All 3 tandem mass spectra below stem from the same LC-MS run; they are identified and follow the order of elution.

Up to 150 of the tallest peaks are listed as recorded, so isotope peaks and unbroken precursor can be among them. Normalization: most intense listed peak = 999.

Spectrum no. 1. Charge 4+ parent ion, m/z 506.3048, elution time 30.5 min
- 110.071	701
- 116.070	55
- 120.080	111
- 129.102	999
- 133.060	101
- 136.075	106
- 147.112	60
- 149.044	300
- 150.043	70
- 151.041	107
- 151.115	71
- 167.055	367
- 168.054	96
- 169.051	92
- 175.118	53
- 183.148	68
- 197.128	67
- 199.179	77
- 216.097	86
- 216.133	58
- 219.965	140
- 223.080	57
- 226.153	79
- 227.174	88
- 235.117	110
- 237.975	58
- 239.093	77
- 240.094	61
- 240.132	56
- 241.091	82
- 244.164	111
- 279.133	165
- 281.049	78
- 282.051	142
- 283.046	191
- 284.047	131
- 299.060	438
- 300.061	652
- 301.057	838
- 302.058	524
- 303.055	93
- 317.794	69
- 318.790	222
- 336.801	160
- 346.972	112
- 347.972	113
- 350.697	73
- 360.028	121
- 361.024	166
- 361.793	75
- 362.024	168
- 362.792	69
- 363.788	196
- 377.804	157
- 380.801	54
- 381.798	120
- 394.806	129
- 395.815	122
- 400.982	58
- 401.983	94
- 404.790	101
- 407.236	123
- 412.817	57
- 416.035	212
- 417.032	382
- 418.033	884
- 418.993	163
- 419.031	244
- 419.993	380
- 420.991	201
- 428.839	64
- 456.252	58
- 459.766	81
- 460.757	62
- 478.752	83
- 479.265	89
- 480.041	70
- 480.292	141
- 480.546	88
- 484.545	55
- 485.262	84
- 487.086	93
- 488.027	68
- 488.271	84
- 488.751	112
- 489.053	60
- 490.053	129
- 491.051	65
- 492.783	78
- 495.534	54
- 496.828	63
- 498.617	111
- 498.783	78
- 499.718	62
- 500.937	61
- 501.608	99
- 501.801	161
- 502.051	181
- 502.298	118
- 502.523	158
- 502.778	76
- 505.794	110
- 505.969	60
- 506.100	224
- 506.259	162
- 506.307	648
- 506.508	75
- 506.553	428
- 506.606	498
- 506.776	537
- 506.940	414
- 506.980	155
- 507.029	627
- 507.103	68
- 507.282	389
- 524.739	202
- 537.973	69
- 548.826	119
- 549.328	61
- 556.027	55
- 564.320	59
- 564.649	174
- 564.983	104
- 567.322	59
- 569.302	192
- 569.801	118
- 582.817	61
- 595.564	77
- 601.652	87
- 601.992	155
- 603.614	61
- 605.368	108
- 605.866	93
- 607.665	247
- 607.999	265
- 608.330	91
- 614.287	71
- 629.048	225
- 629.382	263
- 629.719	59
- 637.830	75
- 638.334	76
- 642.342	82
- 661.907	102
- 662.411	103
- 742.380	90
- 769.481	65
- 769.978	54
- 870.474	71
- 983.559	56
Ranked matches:
#1 HPLHSKIIIIKKGHAKDS (prob. 99%)
Modified residues: none
Precursor mass error: +0.1 ppm
Bonds covered: 11 of 17
Organism: Homo sapiens
Measured neutral mass: 2021.190 Da
Labelled peaks:
| m/z | ion |
|---|---|
| 279.133 | y(5)++ |
| 614.287 | y(6) |
| 742.380 | y(7) |
| 870.474 | y(8) |
| 983.559 | y(9) |
| 548.826 | y(10)++ |
| 605.368 | y(11)++ |
| 661.907 | y(12)++ |
| 769.481 | y(14)++ |
| 629.048 | y(17)+++ |
| 235.117 | b(2) |
| 485.262 | b(4) |
| 350.697 | b(6)++ |
| 407.236 | b(7)++ |
| 501.801 | parent-H2O++++ |
| 502.051 | parent-NH3++++ |
| 110.071 | immonium H |
| 502.298 | parent-NH3++++ M+1 |
| 549.328 | y(10)++ M+1 |
| 605.866 | y(11)++ M+1 |
| 629.382 | y(17)+++ M+1 |
| 629.719 | y(17)+++ M+2 |
| 662.411 | y(12)++ M+1 |
| 769.978 | y(14)++ M+1 |

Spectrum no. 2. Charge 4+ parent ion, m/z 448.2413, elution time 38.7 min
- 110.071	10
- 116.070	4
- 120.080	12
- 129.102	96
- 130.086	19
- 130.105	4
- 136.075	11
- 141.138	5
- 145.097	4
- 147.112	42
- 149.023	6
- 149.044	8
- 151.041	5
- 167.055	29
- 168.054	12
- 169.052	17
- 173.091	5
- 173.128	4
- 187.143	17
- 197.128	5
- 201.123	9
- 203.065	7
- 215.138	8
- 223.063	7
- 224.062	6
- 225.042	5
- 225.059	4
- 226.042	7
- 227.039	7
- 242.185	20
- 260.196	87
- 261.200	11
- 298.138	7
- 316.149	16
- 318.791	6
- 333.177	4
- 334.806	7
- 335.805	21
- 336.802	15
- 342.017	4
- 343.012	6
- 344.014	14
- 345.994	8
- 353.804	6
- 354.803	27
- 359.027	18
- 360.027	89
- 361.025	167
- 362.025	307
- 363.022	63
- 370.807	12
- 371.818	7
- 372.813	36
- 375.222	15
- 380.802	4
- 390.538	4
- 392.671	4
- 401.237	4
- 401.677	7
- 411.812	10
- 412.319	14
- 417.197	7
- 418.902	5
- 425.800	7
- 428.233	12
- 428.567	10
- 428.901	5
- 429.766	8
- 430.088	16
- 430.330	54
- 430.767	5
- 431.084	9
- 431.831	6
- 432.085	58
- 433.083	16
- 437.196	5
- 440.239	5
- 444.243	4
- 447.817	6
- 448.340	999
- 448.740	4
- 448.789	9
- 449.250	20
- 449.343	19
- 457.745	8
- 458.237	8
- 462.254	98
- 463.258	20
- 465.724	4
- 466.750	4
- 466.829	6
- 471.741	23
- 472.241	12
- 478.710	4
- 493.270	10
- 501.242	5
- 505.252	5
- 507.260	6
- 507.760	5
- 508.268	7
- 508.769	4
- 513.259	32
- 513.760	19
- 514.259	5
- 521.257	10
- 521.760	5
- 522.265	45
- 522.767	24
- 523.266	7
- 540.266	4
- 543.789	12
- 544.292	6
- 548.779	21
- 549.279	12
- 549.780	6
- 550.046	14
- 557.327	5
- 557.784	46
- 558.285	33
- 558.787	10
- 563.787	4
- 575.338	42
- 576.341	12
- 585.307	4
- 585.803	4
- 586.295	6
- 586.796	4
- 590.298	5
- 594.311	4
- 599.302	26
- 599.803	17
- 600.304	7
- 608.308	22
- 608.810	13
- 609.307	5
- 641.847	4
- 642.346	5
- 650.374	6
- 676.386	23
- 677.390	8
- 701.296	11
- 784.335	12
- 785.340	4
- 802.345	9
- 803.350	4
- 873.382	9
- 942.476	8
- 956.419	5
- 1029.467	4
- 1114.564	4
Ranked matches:
#1 LKHRDYETATLSDIK (prob. 99%)
Modified residues: none
Precursor mass error: -0.5 ppm
Bonds covered: 10 of 14
Organism: Homo sapiens
Measured neutral mass: 1788.936 Da
Labelled peaks:
| m/z | ion |
|---|---|
| 147.112 | y(1) |
| 260.196 | y(2) |
| 375.222 | y(3) |
| 462.254 | y(4) |
| 575.338 | y(5) |
| 676.386 | y(6) |
| 242.185 | b(2) |
| 650.374 | b(5) |
| 942.476 | b(7) |
| 471.741 | b(7)++ |
| 522.265 | b(8)++ |
| 1114.564 | b(9) |
| 557.784 | b(9)++ |
| 608.308 | b(10)++ |
| 129.102 | y(1)-H2O |
| 130.086 | y(1)-NH3 |
| 444.243 | y(4)-H2O |
| 557.327 | y(5)-H2O |
| 513.259 | b(8)-H2O++ |
| 548.779 | b(9)-H2O++ |
| 599.302 | b(10)-H2O++ |
| 298.138 | internal LSD-H2O |
| 316.149 | internal LSD |
| 417.197 | internal TLSD |
| 110.071 | immonium H |
| 136.075 | immonium Y |
| 130.105 | y(1)-H2O M+1 |
| 261.200 | y(2) M+1 |
| 463.258 | y(4) M+1 |
| 472.241 | b(7)++ M+1 |
| 513.760 | b(8)-H2O++ M+1 |
| 514.259 | b(8)-H2O++ M+2 |
| 522.767 | b(8)++ M+1 |
| 523.266 | b(8)++ M+2 |
| 549.279 | b(9)-H2O++ M+1 |
| 549.780 | b(9)-H2O++ M+2 |
| 558.285 | b(9)++ M+1 |
| 558.787 | b(9)++ M+2 |
| 576.341 | y(5) M+1 |
| 599.803 | b(10)-H2O++ M+1 |
| 600.304 | b(10)-H2O++ M+2 |
| 608.810 | b(10)++ M+1 |
| 609.307 | b(10)++ M+2 |
| 677.390 | y(6) M+1 |

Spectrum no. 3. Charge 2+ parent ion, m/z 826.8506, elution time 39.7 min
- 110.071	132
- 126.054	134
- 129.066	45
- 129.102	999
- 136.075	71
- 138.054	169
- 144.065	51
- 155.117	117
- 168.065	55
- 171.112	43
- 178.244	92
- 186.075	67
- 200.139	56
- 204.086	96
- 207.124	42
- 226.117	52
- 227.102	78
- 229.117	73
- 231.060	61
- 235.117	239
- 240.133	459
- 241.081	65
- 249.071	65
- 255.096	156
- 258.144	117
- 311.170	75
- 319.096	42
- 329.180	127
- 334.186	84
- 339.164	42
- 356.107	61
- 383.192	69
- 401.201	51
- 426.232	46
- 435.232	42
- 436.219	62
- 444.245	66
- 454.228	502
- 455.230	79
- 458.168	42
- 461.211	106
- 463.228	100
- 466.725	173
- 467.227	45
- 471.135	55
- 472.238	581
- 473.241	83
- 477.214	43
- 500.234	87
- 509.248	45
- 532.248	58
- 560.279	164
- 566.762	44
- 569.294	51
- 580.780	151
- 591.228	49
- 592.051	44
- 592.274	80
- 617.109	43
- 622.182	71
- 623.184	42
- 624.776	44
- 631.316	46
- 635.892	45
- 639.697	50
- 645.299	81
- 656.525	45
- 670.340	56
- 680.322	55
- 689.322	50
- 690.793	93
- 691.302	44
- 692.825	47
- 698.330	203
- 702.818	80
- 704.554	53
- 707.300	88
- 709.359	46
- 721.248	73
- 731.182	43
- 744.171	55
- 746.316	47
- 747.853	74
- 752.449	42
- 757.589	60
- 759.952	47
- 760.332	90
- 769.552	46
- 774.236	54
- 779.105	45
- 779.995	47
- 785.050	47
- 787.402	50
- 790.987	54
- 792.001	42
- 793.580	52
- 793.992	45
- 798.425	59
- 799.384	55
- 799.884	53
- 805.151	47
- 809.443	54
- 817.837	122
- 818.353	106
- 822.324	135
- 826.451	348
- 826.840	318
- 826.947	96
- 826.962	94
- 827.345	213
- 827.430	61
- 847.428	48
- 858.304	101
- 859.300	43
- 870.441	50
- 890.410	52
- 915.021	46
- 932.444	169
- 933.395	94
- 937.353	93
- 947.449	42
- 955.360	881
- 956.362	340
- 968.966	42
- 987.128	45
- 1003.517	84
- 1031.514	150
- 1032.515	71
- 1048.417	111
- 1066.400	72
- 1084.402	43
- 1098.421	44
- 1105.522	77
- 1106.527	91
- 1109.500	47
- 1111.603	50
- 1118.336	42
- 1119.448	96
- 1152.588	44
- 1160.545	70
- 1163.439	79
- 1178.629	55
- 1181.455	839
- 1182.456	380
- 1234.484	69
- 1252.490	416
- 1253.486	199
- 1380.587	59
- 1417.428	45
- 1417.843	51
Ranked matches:
#1 [Acetyl]-TEKAPEPHVEEDDD (prob. 99%)
Modified residues: acetylation on the N-terminus
Precursor mass error: +1.0 ppm
Bonds covered: 13 of 13
Organism: Homo sapiens
Measured neutral mass: 1651.687 Da
Labelled peaks:
| m/z | ion |
|---|---|
| 249.071 | y(2) |
| 622.182 | y(5) |
| 721.248 | y(6) |
| 858.304 | y(7) |
| 955.360 | y(8) |
| 1084.402 | y(9) |
| 1181.455 | y(10) |
| 591.228 | y(10)++ |
| 1252.490 | y(11) |
| 1380.587 | y(12) |
| 690.793 | y(12)++ |
| 144.065 | b(1) |
| 401.201 | b(3) |
| 472.238 | b(4) |
| 569.294 | b(5) |
| 698.330 | b(6) |
| 932.444 | b(8) |
| 466.725 | b(8)++ |
| 1031.514 | b(9) |
| 1160.545 | b(10) |
| 580.780 | b(10)++ |
| 645.299 | b(11)++ |
| 702.818 | b(12)++ |
| 760.332 | b(13)++ |
| 231.060 | y(2)-H2O |
| 937.353 | y(8)-H2O |
| 1066.400 | y(9)-H2O |
| 1163.439 | y(10)-H2O |
| 1234.484 | y(11)-H2O |
| 746.316 | y(13)-H2O++ |
| 255.096 | b(2)-H2O |
| 383.192 | b(3)-H2O |
| 454.228 | b(4)-H2O |
| 680.322 | b(6)-H2O |
| 444.245 | a(4) |
| 670.340 | a(6) |
| 1003.517 | a(9) |
| 817.837 | parent-H2O++ |
| 826.840 | parent++ |
| 200.139 | internal KA |
| 207.124 | internal PH-CO |
| 227.102 | internal PE |
| 229.117 | internal VE |
| 235.117 | internal PH |
| 240.133 | internal EK-H2O |
| 258.144 | internal EK |
| 311.170 | internal EKA-H2O |
| 329.180 | internal EKA |
| 334.186 | internal PHV |
| 426.232 | internal EKAP |
| 461.211 | internal PEPH |
| 463.228 | internal EPHV |
| 560.279 | internal PEPHV |
| 592.274 | internal PHVEE |
| 689.322 | internal PEPHVE |
| 707.300 | internal PHVEED |
| 110.071 | immonium H |
| 455.230 | b(4)-H2O M+1 |
| 467.227 | b(8)++ M+1 |
| 473.241 | b(4) M+1 |
| 623.184 | y(5) M+1 |
| 691.302 | y(12)++ M+1 |
| 827.345 | parent++ M+1 |
| 859.300 | y(7) M+1 |
| 956.362 | y(8) M+1 |
| 1032.515 | b(9) M+1 |
| 1182.456 | y(10) M+1 |
| 1253.486 | y(11) M+1 |

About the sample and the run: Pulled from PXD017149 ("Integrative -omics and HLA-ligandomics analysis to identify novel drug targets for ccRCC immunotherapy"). The sample was prepared from Homo sapiens. Experimental condition: material: tumor tissue; clinical group: clear cell renal cell carcinoma; extract: HLA class II peptides (Tü39 and L243 immunoprecipitation). Peptides analyzed as is, no protease digest. Instrument and fragmentation method: LTQ Orbitrap, HCD.